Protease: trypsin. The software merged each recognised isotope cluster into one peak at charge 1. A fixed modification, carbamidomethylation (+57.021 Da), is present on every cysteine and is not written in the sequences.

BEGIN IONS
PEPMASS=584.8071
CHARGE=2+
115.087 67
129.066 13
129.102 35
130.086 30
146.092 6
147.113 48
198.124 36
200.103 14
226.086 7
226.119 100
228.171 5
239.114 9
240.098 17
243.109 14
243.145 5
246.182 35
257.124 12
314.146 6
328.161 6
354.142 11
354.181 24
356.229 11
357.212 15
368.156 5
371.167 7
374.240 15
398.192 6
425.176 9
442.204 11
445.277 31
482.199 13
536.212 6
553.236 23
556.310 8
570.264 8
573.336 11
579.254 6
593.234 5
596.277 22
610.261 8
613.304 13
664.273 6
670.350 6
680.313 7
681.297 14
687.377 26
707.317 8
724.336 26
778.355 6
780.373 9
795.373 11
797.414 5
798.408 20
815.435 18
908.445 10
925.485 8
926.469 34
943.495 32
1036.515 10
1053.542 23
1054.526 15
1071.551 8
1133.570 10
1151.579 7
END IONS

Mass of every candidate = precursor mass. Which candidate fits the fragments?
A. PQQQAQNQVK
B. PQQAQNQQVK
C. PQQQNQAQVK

C, PQQQNQAQVK. For the b and y ions, the match counts are 10 for A, 9 for B and 14 for C.

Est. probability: 99%
Peaks accounted for:
m/z 129.102: y1-18
m/z 130.086: y1-17
m/z 147.113: y1
m/z 198.124: a2
m/z 200.103: internal QA
m/z 226.119: b2
m/z 228.171: y2-18
m/z 243.109: internal QN
m/z 246.182: y2
m/z 257.124: internal QQ
m/z 314.146: internal NQA
m/z 328.161: internal QAQ
m/z 354.181: b3
m/z 356.229: y3-18
m/z 357.212: y3-17
m/z 371.167: internal QQN
m/z 374.240: y3
m/z 442.204: internal QNQA
m/z 445.277: y4
m/z 556.310: y5-17
m/z 573.336: y5
m/z 579.254: b5-17
m/z 596.277: b5
m/z 670.350: y6-17
m/z 687.377: y6
m/z 707.317: b6-17
m/z 724.336: b6
m/z 778.355: b7-17
m/z 795.373: b7
m/z 798.408: y7-17
m/z 815.435: y7
m/z 926.469: y8-17
m/z 943.495: y8
m/z 1054.526: y9-17
m/z 1071.551: y9